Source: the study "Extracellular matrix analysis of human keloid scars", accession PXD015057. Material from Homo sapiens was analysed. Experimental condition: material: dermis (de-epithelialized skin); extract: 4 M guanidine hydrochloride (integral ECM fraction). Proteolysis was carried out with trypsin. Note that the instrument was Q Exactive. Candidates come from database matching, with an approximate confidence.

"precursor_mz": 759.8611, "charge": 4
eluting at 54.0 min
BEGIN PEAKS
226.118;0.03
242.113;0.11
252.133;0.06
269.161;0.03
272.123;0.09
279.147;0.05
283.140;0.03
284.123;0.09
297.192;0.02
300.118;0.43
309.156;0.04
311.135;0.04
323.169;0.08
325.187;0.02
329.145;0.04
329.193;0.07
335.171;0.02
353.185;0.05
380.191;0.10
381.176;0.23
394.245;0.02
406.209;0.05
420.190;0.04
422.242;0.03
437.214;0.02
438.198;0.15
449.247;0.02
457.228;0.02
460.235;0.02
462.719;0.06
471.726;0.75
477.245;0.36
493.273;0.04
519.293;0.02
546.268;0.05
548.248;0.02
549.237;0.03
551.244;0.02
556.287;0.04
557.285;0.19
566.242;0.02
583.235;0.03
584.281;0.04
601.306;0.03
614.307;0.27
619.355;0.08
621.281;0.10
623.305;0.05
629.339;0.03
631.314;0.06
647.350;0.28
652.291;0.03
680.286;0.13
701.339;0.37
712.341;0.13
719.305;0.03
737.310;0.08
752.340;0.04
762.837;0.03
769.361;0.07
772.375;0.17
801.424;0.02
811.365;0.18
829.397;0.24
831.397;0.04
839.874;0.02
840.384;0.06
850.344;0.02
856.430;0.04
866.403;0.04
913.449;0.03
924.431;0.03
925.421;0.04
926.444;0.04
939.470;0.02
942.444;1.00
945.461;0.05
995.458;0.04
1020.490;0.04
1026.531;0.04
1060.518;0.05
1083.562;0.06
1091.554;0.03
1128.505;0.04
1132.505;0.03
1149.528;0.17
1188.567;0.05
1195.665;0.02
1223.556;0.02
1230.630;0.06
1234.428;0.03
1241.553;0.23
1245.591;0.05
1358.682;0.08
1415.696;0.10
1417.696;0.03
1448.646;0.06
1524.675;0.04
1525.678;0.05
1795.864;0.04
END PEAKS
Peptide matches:
- GLPGPPGAPGPQGFQGPPGEP[+15.9949]GEP[+15.9949]GASGPMGPR (prob. 90%)
Modifications: oxidation on P21 and oxidation on P24
Formula: C132H198N38O43S
Error: -1.4 ppm
Cleavages seen: 21 of 32
Protein's organism: Homo sapiens
Ion assignments: y10 942.44, y10^2+ 471.73, int. GEP[+15.9949] 300.12, y7 701.34, int. PGPPGA 477.25, b8 647.35, y6 614.31, y9 829.40, y13 1241.55, int. PPGE 381.18, y5 557.29, y17^2+ 811.37, y8 772.38, int. P[+15.9949]GA 242.11, b16 1415.70, int. PGPQ 380.19, y13^2+ 621.28, int. PGE 284.12, b15 1358.68, a8 619.36, int. PPGA 323.17, y3 329.19, b14 1230.63, int. PGP 252.13, b13 1083.56, y10-H2O^2+ 462.72, int. PGPPG 406.21, y5^2+ 279.15, y16 isotope 1525.68, int. P[+15.9949]GAS 329.15, int. GPPG 309.16, int. PGPQGF 584.28, b12 1026.53, y10-NH3 925.42, y16 1524.68, b20 1795.86, y12 1128.51, y16^2+ 762.84, int. PQ 226.12, int. GPQ 283.14, y10-H2O 924.43, int. PGEP[+15.9949]GE 583.24, b5 422.24, b8-H2O 629.34, int. PPGEP[+15.9949]G 551.24, y18^2+ 839.87, y4 460.24, b10 801.42, b4 325.19, a5 394.25, b6 519.29, int. PGPQG 437.21, a4 297.19, y13-H2O 1223.56